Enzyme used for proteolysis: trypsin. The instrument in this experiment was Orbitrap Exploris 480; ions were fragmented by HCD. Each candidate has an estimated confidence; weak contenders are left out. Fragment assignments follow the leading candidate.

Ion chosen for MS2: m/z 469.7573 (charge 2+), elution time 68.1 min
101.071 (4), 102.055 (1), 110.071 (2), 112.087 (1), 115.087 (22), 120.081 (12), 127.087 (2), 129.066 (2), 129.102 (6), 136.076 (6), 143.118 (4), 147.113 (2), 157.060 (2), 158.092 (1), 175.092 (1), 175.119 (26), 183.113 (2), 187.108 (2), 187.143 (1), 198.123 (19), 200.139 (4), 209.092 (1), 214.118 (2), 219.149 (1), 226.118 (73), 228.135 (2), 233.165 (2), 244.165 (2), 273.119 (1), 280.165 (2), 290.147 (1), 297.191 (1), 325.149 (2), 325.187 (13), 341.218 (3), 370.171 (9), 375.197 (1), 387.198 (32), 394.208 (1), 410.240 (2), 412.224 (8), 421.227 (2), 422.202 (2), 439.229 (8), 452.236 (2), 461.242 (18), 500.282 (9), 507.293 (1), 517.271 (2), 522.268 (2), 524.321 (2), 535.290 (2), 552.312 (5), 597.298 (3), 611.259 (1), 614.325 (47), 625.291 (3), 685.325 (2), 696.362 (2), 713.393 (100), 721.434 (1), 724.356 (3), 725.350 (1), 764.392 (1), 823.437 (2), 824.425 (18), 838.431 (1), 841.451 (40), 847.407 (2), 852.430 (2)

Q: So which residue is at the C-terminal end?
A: It is arginine (R).

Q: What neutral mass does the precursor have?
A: The calculation (m/z − 1.00728) × 2 returns 937.500 Da.

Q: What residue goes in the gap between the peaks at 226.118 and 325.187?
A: The separation is 99.069, consistent with valine (V) at residue mass 99.068.

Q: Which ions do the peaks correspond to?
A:
* 175.119 = y1+ +R
* 290.147 = y2+ +D
* 387.198 = y3+ +P
* 500.282 = y4+ +I
* 614.325 = y5+ +N
* 713.393 = y6+ +V
* 841.451 = y7+ +Q
* 421.227 = y7++
* 226.118 = b2+ +PQ
* 325.187 = b3+ +V
* 439.229 = b4+ +N
* 552.312 = b5+ +I
* 764.392 = b7+ +PD
* 158.092 = y1-NH3+
* 273.119 = y2-NH3+
* 370.171 = y3-NH3+
* 597.298 = y5-NH3+
* 696.362 = y6-NH3+
* 823.437 = y7-H2O+
* 824.425 = y7-NH3+
* 412.224 = y7-H2O++
* 209.092 = b2-NH3+
* 422.202 = b4-NH3+
* 535.290 = b5-NH3+
* 198.123 = a2+
* 297.191 = a3+
* 524.321 = a5+
* 461.242 = precursor-NH3++
* 200.139 = int. QV-CO
* 214.118 = int. VN
* 228.135 = int. QV
* 101.071 = imm Q
* 112.087 = imm R-NH3

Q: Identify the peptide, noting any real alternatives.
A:
#1 PQVNIPDR (99%)